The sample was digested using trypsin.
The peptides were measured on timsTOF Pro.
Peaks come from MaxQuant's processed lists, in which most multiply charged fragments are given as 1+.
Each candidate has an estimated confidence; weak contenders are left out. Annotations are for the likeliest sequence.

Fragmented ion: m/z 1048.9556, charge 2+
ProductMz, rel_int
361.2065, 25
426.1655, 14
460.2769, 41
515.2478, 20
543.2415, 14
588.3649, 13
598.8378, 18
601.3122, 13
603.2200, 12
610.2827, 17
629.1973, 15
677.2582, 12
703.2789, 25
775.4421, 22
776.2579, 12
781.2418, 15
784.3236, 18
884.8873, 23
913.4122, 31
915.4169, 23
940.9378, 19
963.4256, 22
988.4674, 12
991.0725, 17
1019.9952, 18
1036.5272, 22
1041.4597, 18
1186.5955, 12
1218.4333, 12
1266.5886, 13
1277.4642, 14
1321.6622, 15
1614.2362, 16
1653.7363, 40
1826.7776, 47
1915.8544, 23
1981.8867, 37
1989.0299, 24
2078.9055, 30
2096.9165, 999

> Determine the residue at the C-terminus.
That is lysine (K).

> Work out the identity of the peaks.
2096.9165 precursor, 460.2769 y4, 1653.7363 y14, 1981.8867 y18, 913.4122 y16^2, 361.2065 y3, 703.2789 b7, 884.8873 y15^2, 1036.5272 y9, 515.2478 a6, 543.2415 b6, 426.1655 b5-H2O, 1266.5886 y11, 588.3649 y5

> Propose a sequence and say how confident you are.
DGVGDVC(cam)QDDFDADKVVDK
How sure: 0.99